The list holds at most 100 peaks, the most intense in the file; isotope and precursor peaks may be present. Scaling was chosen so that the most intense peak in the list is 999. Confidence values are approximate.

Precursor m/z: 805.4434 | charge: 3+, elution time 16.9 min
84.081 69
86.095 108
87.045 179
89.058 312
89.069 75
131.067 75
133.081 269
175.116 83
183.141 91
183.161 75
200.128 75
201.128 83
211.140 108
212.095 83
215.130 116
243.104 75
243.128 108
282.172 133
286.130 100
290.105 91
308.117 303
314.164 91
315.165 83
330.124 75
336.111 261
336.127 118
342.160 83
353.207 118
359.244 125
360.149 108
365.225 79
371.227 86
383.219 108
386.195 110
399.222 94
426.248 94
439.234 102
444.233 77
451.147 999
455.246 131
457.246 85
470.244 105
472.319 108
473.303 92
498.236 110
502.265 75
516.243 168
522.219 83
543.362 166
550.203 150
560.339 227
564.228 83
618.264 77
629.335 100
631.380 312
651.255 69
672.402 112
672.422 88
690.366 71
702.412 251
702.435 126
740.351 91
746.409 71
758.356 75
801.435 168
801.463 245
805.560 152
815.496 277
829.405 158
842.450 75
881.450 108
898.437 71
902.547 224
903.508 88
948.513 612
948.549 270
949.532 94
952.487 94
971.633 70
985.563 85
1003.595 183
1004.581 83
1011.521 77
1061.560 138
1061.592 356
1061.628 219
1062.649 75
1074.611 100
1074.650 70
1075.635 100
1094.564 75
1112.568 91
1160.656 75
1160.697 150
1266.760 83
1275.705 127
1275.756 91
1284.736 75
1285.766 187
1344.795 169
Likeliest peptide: SSGQGVIEALSTPLATSLAASNLVK [secure]
PTMs: none
Elemental formula: C104H180N28O37
Intensity explained: 24%
Bonds covered: 14 of 24
Precursor neutral mass: 2413.308 Da
Order not shown by the fragments: S1-Q4, G5-V6, L10-T12, P13-L14, N22-K25
Fragment assignments: 473.303 y4, 560.339 y5, 631.380 y6, 702.412 y7, 815.496 y8, 902.547 y9, 1003.595 y10, 1074.611 y11, 1284.736 y13, 360.149 b4, 516.243 b6, 629.335 b7, 758.356 b8, 829.405 b9, 985.563 y10-H2O, 1266.760 y13-H2O, 498.236 b6-H2O, 740.351 b8-H2O, 1011.521 b11-H2O, 1112.568 b12-H2O, 315.165 internal-SNL, 399.222 internal-GVIE, 84.081 imm(K-NH3), 86.095 imm(L/I)

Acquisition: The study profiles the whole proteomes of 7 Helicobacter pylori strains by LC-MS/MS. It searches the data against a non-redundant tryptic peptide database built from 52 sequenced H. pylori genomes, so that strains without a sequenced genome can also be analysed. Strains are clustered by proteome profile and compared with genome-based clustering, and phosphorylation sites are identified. Recorded for this sample: organism: Helicobacter pylori. Digestion: trypsin.